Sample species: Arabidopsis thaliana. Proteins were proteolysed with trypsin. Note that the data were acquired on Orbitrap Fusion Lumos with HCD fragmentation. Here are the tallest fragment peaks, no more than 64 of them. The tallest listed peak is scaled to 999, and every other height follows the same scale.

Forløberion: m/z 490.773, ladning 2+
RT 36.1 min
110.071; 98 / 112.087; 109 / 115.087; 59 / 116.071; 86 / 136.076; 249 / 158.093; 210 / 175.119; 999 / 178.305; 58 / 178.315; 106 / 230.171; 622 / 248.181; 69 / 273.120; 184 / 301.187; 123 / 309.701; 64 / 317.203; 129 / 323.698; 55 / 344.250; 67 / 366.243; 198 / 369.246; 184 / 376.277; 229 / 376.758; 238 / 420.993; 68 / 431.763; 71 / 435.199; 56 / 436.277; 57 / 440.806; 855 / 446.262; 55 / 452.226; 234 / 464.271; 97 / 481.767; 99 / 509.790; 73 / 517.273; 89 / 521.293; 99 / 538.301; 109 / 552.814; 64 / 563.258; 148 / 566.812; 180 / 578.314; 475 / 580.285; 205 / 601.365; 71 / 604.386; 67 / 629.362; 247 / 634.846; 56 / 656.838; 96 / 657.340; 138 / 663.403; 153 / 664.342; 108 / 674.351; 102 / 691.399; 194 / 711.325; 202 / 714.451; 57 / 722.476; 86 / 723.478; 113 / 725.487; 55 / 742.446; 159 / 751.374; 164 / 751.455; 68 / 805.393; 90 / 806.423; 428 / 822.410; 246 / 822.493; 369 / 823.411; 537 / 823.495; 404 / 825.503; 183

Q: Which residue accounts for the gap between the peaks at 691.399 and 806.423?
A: The residue mass of aspartate (D) is 115.027, which matches the gap of 115.024.

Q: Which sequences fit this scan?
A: [TMT6plex]-SFGGLDR [98%]

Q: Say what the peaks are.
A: R-NH3 immonium = 112.09, y1-NH3 = 158.09, y1 = 175.12, intact tag = 230.17, y2-NH3 = 273.12, b1 = 317.20, a2 = 436.28, b2-H2O = 446.26, b2 = 464.27, prec-H2O 2+ = 481.77, y5 = 517.27, b3 = 521.29, b4 = 578.31, a5 = 663.40, y6 = 664.34, b5 = 691.40, b6 = 806.42